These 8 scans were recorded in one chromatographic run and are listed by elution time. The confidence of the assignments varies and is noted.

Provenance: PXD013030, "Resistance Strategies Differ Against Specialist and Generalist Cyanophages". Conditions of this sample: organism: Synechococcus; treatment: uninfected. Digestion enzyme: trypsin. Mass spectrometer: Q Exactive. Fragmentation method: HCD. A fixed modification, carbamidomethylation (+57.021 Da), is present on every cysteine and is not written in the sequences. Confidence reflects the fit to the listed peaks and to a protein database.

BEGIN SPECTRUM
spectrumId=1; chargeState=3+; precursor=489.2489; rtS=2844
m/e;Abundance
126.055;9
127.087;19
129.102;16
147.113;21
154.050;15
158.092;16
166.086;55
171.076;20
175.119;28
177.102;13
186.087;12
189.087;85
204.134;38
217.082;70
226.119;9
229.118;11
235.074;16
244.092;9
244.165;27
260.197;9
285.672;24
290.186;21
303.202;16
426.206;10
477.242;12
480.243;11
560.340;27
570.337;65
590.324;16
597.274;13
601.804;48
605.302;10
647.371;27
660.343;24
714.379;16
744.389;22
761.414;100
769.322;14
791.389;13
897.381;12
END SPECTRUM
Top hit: RGPN[Deamidated]GGGNGQPQVAR (confidence 0.40); alternatively another sequence or form (confidence 0.60)
Assignments: 158.092 -> y1-17, 175.119 -> y1, 285.672 -> y5^2, 426.206 -> b4, 570.337 -> y5, 597.274 -> b7

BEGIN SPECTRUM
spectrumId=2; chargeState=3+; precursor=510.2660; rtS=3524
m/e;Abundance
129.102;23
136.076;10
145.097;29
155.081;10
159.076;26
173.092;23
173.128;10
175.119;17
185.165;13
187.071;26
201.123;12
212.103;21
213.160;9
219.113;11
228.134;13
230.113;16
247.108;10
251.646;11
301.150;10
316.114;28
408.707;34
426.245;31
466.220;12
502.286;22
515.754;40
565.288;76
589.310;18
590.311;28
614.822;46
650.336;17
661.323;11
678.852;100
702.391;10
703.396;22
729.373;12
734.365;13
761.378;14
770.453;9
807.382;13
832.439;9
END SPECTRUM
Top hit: ATGAVVVDQAN[Deamidated]GNRR (confidence 0.95)
Monoisotopic mass: 1527.7754 Da
Matched intensity: 65%
Order not shown by the fragments: Q9-N11, G12-R14
Assignments: 145.097 -> a2, 155.081 -> b2-18, 159.076 -> int(TG), 173.092 -> b2, 175.119 -> y1, 187.071 -> int(AN[Deamidated]), 212.103 -> b3-18, 228.134 -> int(GAV), 230.113 -> b3, 251.646 -> y4^2, 301.150 -> b4, 408.707 -> y7^2, 466.220 -> y8^2, 502.286 -> y4, 515.754 -> y9^2, 565.288 -> y10^2, 614.822 -> y11^2, 650.336 -> y12^2, 678.852 -> y13^2, 729.373 -> y14^2

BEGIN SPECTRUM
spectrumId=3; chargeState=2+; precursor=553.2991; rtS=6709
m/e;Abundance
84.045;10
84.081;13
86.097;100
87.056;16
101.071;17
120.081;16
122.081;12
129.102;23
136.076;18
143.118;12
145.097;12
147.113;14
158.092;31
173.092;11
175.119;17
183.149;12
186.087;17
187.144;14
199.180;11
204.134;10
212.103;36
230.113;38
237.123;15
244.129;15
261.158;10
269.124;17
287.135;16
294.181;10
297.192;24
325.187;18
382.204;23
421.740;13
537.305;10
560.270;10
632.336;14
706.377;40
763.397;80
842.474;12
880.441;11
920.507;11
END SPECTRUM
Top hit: unknown

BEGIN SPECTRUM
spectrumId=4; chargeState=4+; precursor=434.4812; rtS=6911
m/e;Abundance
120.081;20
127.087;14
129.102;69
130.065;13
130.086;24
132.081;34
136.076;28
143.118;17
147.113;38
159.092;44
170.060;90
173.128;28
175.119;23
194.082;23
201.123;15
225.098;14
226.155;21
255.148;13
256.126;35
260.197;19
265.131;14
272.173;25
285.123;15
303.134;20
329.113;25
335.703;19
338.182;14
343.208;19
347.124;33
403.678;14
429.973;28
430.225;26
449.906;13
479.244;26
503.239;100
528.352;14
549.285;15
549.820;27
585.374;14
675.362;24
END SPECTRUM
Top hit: WLSHLSEQEQHVLK at M+1 (confidence 0.80); alternatively another sequence or form (confidence 0.20)
Assignments: 129.102 -> y1-18, 130.086 -> y1-17, 147.113 -> y1, 159.092 -> Imm-W, 260.197 -> y2, 272.173 -> a2, 429.973 -> prec-17^4, 430.225 -> prec-17^4 isotope, 449.906 -> y11^3, 549.285 -> y9^2

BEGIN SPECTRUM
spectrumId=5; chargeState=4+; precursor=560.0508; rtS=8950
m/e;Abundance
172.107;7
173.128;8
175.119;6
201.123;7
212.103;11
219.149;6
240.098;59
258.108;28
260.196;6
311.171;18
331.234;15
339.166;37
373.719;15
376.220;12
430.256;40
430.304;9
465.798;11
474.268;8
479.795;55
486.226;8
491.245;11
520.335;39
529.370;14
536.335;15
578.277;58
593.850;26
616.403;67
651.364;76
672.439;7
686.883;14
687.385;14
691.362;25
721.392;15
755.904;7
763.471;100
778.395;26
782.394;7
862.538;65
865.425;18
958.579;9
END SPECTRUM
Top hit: RLLHPELVIDDASSLSDTQK (confidence 0.99)
Monoisotopic mass: 2236.1699 Da
Matched intensity: 49%
Order not shown by the fragments: R1-H4, P5-E6, T18-K20
Assignments: 173.128 -> int(SL-28), 201.123 -> int(SL), 373.719 -> b6^2, 376.220 -> y3, 430.256 -> b7^2, 479.795 -> b8^2, 491.245 -> y4, 520.335 -> b4, 536.335 -> b9^2, 578.277 -> y5, 593.850 -> b10^2, 651.364 -> b11^2, 686.883 -> b12^2, 687.385 -> b12^2 isotope, 691.362 -> y6, 721.392 -> b13-18^2, 778.395 -> y7, 865.425 -> y8, 958.579 -> b8

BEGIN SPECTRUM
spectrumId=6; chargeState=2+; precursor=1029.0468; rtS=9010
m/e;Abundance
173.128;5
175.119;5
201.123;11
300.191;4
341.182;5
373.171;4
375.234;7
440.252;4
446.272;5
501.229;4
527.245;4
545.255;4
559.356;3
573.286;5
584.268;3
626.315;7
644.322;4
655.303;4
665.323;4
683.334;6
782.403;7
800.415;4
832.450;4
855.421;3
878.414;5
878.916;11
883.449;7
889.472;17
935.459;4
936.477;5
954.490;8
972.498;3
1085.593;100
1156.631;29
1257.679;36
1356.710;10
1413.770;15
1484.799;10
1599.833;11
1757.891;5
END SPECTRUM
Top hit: TVVSADAK[Formyl]TAPVGGSELASLR (confidence 0.90)
Monoisotopic mass: 2056.0800 Da
Matched intensity: 82%
Order not shown by the fragments: T1-V2, S4-A5, P11-V12, G14-E16, S19-L20
Assignments: 173.128 -> a2, 175.119 -> y1, 201.123 -> b2, 300.191 -> b3, 373.171 -> int(VSAD), 375.234 -> y3, 440.252 -> b5-18, 446.272 -> y4, 527.245 -> int(PVGGSE), 559.356 -> y5, 573.286 -> b6, 626.315 -> b7-18, 644.322 -> b7, 782.403 -> b8-18, 800.415 -> b8, 832.450 -> y8, 883.449 -> b9-18, 889.472 -> y9, 954.490 -> b10-18, 972.498 -> b10, 1085.593 -> y11, 1156.631 -> y12, 1257.679 -> y13, 1413.770 -> y14, 1484.799 -> y15, 1599.833 -> y16, 1757.891 -> y18

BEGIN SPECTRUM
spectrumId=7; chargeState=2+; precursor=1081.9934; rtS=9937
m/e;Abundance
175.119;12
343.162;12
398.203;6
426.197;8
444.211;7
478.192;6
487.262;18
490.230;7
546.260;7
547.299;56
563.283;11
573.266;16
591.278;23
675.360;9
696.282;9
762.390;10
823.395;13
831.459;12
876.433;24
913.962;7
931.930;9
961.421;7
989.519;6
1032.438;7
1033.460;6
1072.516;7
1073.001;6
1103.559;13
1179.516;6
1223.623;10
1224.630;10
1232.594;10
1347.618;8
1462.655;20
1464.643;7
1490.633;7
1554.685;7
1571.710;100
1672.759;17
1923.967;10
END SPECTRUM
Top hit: ADLPDGATQ[Deamidated]LFAGCAADPQSR at M+1 (confidence 0.80); alternatively another sequence or form (confidence 0.20)
Assignments: 175.119 -> y1, 487.262 -> y4, 931.930 -> y18^2, 961.421 -> y9, 1032.438 -> y10, 1073.001 -> prec-17^2, 1179.516 -> y11

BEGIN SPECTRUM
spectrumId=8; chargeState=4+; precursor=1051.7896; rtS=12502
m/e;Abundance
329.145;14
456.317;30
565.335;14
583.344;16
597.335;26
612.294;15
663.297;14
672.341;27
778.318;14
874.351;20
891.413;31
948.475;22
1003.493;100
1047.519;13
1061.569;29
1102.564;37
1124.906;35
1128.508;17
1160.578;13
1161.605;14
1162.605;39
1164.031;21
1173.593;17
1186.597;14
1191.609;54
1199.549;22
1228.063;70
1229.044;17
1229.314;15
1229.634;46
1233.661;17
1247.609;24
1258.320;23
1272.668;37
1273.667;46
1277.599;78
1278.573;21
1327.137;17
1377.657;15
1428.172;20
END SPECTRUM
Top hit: VDNTSLSIFNLRPGVDQPQVQIECLNSTTHLQPLPDR at M+2 (confidence 0.85); alternatively another sequence or form (confidence 0.15)
Monoisotopic mass: 4201.1226 Da
Matched intensity: 22%
Order not shown by the fragments: V1-N3, F9-Q17, P18-Q32, P33-R37
Assignments: 329.145 -> b3, 597.335 -> y5, 612.294 -> b6-18, 1124.906 -> y29^3, 1162.605 -> y30^3, 1173.593 -> y20^2, 1186.597 -> b11-18, 1191.609 -> y31^3, 1229.314 -> y32^3, 1258.320 -> y33^3